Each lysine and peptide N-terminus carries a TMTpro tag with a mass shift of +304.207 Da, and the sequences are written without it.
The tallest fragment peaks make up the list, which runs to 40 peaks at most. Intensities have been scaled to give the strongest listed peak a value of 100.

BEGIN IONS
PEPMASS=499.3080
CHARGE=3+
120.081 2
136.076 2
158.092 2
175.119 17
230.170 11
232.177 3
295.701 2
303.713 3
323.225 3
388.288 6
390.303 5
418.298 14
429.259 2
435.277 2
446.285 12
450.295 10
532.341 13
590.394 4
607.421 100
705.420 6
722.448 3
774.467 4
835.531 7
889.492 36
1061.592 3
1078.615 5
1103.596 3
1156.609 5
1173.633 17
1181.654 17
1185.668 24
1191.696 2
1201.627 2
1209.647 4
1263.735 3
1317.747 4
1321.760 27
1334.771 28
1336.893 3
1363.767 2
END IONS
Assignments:
y1	175.119
y2	607.421
y3	722.448
y4	835.531
y6	1078.615
b1	418.298
b2	532.341
b4	774.467
b5	889.492
y1-NH3	158.092
y2-NH3	590.394
y2-NH3^2	295.701
y3-NH3	705.420
y6-NH3	1061.592
a1	390.303
Hits:
- LNELDKR	high, 99%
Mass error: +0.4 ppm
Share of listed intensity explained: 53%
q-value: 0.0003
Precursor neutral mass: 1494.902 Da
Stretches of unproven order: none

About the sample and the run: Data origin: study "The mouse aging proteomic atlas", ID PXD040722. The sample material stems from Mus musculus. Conditions of this sample: strain: C57BL/6J; genotype: wild type; mixed in run: ages 6, 15, 24 and 30 months. Protease used: trypsin. Acquired on Orbitrap Fusion Lumos.